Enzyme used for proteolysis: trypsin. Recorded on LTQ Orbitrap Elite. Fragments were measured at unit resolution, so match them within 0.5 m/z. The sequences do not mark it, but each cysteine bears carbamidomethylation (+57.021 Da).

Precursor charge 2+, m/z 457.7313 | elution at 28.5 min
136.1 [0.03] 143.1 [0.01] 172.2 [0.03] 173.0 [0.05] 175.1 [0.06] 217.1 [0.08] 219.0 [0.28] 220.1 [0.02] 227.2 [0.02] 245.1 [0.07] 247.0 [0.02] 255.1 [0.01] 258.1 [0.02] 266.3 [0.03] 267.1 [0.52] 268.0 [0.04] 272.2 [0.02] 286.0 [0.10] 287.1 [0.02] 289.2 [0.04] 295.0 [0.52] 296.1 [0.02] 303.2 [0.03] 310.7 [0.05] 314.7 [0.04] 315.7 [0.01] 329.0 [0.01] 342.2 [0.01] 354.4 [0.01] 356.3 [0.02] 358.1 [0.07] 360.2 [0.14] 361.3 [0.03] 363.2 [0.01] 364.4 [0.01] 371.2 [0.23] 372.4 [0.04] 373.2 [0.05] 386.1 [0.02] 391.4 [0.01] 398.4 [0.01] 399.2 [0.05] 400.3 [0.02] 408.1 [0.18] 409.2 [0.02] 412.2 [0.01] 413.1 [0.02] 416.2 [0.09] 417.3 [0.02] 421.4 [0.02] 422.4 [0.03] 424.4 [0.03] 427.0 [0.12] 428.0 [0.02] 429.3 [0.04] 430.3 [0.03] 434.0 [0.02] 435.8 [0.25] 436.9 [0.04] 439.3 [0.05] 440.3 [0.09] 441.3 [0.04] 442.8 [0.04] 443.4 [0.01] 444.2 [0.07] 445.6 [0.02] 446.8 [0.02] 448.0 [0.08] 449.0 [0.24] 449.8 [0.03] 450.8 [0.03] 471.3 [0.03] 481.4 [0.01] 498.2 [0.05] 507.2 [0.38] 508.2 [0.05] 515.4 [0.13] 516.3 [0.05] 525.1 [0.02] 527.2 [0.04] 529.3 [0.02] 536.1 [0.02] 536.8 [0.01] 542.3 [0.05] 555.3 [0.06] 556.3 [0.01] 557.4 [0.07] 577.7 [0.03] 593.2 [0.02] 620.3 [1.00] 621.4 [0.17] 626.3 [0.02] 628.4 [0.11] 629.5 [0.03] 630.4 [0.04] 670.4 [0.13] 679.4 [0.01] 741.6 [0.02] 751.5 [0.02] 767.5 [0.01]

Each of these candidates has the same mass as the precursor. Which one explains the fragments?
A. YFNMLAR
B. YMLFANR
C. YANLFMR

B
Ion types: b and y; matched: 4 for A, 11 for B and 2 for C.

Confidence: 0.99
Fragment matches: [(620.3, "y5"), (295.0, "b2"), (267.1, "a2"), (507.2, "y4"), (449.0, "prec-H2O^2"), (408.1, "b3"), (621.4, "y5 isotope"), (360.2, "y3"), (175.1, "y1"), (555.3, "b4"), (508.2, "y4 isotope"), (289.2, "y2"), (361.3, "y3 isotope"), (626.3, "b5"), (409.2, "b3 isotope"), (751.5, "y6"), (556.3, "b4 isotope")]